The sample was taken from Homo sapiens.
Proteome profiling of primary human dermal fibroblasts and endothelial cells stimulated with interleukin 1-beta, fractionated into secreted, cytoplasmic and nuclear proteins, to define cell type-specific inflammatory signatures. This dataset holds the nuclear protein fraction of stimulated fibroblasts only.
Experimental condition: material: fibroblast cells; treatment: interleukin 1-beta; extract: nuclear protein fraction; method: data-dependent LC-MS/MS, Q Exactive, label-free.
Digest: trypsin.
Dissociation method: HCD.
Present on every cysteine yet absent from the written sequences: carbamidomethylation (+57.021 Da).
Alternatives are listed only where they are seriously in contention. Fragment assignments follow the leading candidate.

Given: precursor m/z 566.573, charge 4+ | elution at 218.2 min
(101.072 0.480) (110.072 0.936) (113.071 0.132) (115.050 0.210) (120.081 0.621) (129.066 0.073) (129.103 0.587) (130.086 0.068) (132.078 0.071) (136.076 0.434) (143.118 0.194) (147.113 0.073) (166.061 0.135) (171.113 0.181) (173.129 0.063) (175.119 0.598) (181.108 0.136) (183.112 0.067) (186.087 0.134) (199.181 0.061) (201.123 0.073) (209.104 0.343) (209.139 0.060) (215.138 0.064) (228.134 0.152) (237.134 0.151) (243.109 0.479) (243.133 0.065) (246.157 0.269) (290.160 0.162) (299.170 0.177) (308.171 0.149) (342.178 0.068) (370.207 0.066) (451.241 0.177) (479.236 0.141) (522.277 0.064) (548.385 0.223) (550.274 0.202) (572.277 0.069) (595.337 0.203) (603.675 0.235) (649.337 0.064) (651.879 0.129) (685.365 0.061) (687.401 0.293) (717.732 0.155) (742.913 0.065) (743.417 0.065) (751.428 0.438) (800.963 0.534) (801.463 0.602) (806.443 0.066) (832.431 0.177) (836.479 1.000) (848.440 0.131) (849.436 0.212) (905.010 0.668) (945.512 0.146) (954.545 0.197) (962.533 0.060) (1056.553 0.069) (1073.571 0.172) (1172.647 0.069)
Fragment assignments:
* 175.119 = y1 +R
* 962.533 = y7
* 595.337 = y9++ +VQ
* 651.879 = y10++ +L
* 687.401 = y11++ +A
* 751.428 = y12++ +Q
* 800.963 = y13++ +V
* 836.479 = y14++ +A
* 905.010 = y15++ +H
* 603.675 = y15+++
* 954.545 = y16++ +V
* 171.113 = b2 +IG
* 228.134 = b3 +G
* 572.277 = y4-NH3
* 685.365 = y5-NH3
* 832.431 = y6-NH3
* 945.512 = y7-NH3
* 1073.571 = y8-NH3
* 1172.647 = y9-NH3
* 742.913 = y12-NH3++
* 143.118 = a2
* 115.050 = internal GG
* 181.108 = internal HA-CO
* 186.087 = internal GQ
* 209.104 = internal HA
* 209.139 = internal VH-CO
* 215.138 = internal LE-CO
* 237.134 = internal VH
* 243.109 = internal GGQ
* 243.133 = internal LE
* 299.170 = internal AVQ
* 308.171 = internal VHA
* 342.178 = internal GGQV
* 370.207 = internal AVQA
* 101.072 = Imm-Q
* 110.072 = Imm-H
* 120.081 = Imm-F
* 743.417 = y12-NH3++ isotope
* 801.463 = y13++ isotope
Sequences that fit:
#1 IGGQVHAVQALVQLFLERER, probability 0.99
Modified residues: none
Theoretical neutral mass: 2262.2597 Da
Matched intensity: 73%
Bond coverage: 12 of 19
Protein match: Wings apart-like protein homolog (WAPL, Q7Z5K2)
Position in protein: 1026-1045
Protein's organism: Homo sapiens
Neutral mass: 2262.263 Da